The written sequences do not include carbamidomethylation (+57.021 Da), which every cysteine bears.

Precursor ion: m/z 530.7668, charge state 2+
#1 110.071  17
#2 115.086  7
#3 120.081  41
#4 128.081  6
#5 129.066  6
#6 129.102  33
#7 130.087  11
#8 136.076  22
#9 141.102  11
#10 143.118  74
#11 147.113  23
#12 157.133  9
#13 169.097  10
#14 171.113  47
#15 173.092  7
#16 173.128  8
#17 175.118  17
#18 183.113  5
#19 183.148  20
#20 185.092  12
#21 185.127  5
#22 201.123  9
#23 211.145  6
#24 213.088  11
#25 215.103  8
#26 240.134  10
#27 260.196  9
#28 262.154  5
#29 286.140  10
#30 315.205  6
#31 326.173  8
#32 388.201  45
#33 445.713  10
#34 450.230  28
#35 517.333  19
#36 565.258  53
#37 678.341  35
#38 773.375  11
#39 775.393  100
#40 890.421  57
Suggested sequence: AVDPLDSTSR [0.99]
Calculated mass: 1059.5197 Da; Precursor mass error: -0.6 ppm; Intensity explained: 66%; Backbone bonds with an ion: 7 of 9; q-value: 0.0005; Peptide ends: one end was not made by the enzyme; Residues the ladder does not order: A1-V2, S7-T8
Peak labels:
#1 110.071  17 [unknown]
#2 115.086  7 [unknown]
#3 120.081  41 [unknown]
#4 128.081  6 [unknown]
#5 129.066  6 [unknown]
#6 129.102  33 [unknown]
#7 130.087  11 [unknown]
#8 136.076  22 [unknown]
#9 141.102  11 [unknown]
#10 143.118  74 [a2+]
#11 147.113  23 [unknown]
#12 157.133  9 [unknown]
#13 169.097  10 [unknown]
#14 171.113  47 [b2+]
#15 173.092  7 [unknown]
#16 173.128  8 [unknown]
#17 175.118  17 [y1+]
#18 183.113  5 [unknown]
#19 183.148  20 [internal PL-CO]
#20 185.092  12 [internal DP-CO]
#21 185.127  5 [unknown]
#22 201.123  9 [unknown]
#23 211.145  6 [internal PL]
#24 213.088  11 [internal DP]
#25 215.103  8 [internal VD]
#26 240.134  10 [unknown]
#27 260.196  9 [unknown]
#28 262.154  5 [y2+]
#29 286.140  10 [b3+]
#30 315.205  6 [unknown]
#31 326.173  8 [internal DPL]
#32 388.201  45 [y7++]
#33 445.713  10 [y8++]
#34 450.230  28 [y4+]
#35 517.333  19 [unknown]
#36 565.258  53 [y5+]
#37 678.341  35 [y6+]
#38 773.375  11 [unknown]
#39 775.393  100 [y7+]
#40 890.421  57 [y8+]

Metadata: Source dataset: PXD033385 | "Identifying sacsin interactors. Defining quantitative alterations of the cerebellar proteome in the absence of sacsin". Species in the dataset: Homo sapiens and Mus musculus. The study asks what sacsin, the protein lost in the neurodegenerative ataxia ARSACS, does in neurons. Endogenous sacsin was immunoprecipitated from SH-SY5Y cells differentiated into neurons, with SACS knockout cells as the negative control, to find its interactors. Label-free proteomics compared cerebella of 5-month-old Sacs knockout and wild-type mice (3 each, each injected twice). The sample: strain: C57BL/6; material: cerebellum; genotype: Sacs knockout; extract: whole tissue lysate (8 M urea); method: Orbitrap Exploris 480. Protein cleavage by trypsin. The data were collected using HCD fragmentation.